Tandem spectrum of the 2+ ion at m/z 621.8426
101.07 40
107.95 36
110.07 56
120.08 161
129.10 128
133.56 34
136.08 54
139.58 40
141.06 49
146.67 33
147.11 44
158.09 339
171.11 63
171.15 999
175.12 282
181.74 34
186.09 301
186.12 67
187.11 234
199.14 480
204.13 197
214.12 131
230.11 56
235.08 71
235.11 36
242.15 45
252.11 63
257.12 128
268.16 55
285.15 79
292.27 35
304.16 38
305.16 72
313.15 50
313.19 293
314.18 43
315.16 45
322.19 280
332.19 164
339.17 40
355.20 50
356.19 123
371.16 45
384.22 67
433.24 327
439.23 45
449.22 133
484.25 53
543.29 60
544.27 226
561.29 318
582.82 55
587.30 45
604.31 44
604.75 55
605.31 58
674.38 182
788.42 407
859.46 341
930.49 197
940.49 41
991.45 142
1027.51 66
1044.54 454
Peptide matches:
  VVNAANIQTQGK (prob. 0.99)
Modified residues: none
Chemical formula: C52H91N17O18
Calculated mass: 1241.6728 Da
Mass error: -1.7 ppm
Bonds covered: 10 of 11
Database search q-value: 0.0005
Labelled peaks: 171.15 is a2, 199.14 is b2, 1044.54 is y10, 788.42 is y7, 859.46 is y8, 158.09 is internal-NA-CO, 433.24 is y4, 561.29 is y5, 186.09 is internal-NA, 313.19 is b3, 187.11 is y2-NH3, 544.27 is y5-NH3, 204.13 is y2, 930.49 is y9, 674.38 is y6, 332.19 is y3, 214.12 is internal-VN, 257.12 is internal-NAA, 129.10 is y1-H2O, 356.19 is internal-NIQ, 285.15 is internal-VNA, 186.12 is y2-H2O, 384.22 is b4, 1027.51 is y10-NH3, 543.29 is y5-H2O, 230.11 is internal-QT, 315.16 is y3-NH3, 242.15 is internal-IQ, 371.16 is internal-NAAN, 147.11 is y1, 314.18 is y3-H2O, 101.07 is Q immonium

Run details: Protease: trypsin. Acquisition instrument: Q Exactive.